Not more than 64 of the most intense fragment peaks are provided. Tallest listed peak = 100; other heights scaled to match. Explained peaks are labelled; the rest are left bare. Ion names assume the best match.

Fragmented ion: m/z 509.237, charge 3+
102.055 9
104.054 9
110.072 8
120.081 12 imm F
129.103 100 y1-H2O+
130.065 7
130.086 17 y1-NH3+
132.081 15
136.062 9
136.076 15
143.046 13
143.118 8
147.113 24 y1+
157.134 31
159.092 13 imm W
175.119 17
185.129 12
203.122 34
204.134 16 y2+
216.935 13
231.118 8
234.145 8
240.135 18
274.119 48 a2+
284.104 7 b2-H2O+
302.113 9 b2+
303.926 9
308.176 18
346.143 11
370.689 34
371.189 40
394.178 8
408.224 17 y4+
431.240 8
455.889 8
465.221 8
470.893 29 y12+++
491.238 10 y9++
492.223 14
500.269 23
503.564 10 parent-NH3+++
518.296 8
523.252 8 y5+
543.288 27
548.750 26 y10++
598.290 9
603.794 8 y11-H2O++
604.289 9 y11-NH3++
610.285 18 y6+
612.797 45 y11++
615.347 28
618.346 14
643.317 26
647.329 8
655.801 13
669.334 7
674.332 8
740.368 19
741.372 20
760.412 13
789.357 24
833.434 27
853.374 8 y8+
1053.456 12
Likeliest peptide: DWKDKDQSDGFGK 99%
Modifications: none | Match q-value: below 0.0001 | From protein: Scinderin (Scin, Q60604) | Residues: 346-358 | Neutral mass: 1524.689 Da | Order not shown by the fragments: D6-Q7, G10-F11

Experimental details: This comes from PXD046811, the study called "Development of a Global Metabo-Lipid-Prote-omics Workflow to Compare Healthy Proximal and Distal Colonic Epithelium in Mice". The material is from Mus musculus. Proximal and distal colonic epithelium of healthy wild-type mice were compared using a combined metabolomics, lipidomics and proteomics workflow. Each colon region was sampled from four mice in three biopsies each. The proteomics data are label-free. Sample details: genotype: wild type; health: healthy. The protein sample was treated with trypsin for digestion. Peptides were fragmented with HCD and the spectra were recorded on Q Exactive HF-X.